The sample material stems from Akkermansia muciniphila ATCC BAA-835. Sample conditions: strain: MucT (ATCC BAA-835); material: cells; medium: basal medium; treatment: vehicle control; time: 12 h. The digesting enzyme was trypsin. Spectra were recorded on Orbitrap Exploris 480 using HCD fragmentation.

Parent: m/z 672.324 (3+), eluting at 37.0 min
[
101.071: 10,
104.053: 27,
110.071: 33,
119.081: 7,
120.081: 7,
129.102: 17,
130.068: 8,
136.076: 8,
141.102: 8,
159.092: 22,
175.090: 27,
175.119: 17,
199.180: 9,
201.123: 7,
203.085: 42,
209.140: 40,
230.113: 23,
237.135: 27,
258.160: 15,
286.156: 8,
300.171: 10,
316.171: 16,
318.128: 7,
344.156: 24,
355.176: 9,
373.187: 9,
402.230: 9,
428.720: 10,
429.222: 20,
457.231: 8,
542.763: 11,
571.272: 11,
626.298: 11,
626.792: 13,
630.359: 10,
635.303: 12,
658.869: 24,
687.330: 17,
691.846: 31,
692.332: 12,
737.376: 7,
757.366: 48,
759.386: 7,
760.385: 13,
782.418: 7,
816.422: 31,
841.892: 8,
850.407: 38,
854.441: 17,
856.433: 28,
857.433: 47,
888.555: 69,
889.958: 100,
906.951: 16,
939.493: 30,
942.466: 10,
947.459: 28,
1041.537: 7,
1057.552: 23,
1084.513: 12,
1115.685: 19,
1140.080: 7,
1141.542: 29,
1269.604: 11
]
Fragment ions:
mz,ion
175.12,y_1 +R
630.36,y_6
816.42,y_8 +GE
947.46,y_9 +M
1084.51,y_10 +H
542.76,y_10++
1141.54,y_11 +G
571.27,y_11++
1269.60,y_12 +Q
635.30,y_12++
691.85,y_13++ +L
757.37,y_14++ +M
850.41,y_15++ +W
906.95,y_16++ +L
942.47,y_17++ +A
203.09,b_2 +MA
316.17,b_3 +L
626.30,y_12-H2O++
626.79,y_12-NH3++
841.89,y_15-NH3++
175.09,a_2
300.17,internal LW
318.13,internal WM
373.19,internal MLQ
101.07,Imm-Q
104.05,Imm-M
110.07,Imm-H
159.09,Imm-W
Possible identities:
1) MALWMLQGHMGEAEAIAR (prob. 90%)
Modifications: none
Elemental formula: C87H139N25O24S3
Theoretical neutral mass: 2013.9587 Da
Share of listed intensity explained: 44%
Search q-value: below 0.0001
Protein's organism: Akkermansia muciniphila
Precursor neutral mass: 2013.950 Da
Order not fixed by the main ion series: G11-E12, A13-A17